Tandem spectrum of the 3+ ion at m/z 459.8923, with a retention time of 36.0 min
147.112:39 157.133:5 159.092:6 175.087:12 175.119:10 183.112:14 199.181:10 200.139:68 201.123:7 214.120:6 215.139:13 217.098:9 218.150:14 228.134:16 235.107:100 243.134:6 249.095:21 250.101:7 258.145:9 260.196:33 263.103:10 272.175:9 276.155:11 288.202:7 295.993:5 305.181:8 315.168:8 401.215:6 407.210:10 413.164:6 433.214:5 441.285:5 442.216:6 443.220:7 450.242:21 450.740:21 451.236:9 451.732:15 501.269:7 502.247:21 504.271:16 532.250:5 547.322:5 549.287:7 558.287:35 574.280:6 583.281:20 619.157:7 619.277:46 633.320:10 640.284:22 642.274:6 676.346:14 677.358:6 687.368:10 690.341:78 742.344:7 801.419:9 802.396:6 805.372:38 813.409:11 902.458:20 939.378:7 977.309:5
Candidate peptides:
  DFGGVTNGKPEEK	99%
Theoretical neutral mass: 1376.6572 Da
Matched intensity: 32%
Cleavages seen: 8 of 12
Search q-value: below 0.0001
Neutral mass: 1376.655 Da
Assignments:
mz,ion
147.112,y1
214.120,internal GGV
235.107,a2
258.145,y2-H2O
263.103,b2
276.155,y2
315.168,internal VTN
401.215,y7^2
443.220,y8-NH3^2
451.732,y8^2
501.269,y9^2
502.247,y4
549.287,y11-H2O^2
558.287,y11^2
687.368,y6
801.419,y7
902.458,y8

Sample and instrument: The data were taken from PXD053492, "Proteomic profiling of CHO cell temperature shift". The sample was prepared from Cricetulus griseus. Recorded for this sample: strain: CHO-K1 (monoclonal antibody producing); material: cells; medium: SFM-II; treatment: 37 °C (no shift). Proteins were proteolysed with trypsin. The instrument was Orbitrap Eclipse, and the fragmentation method was HCD.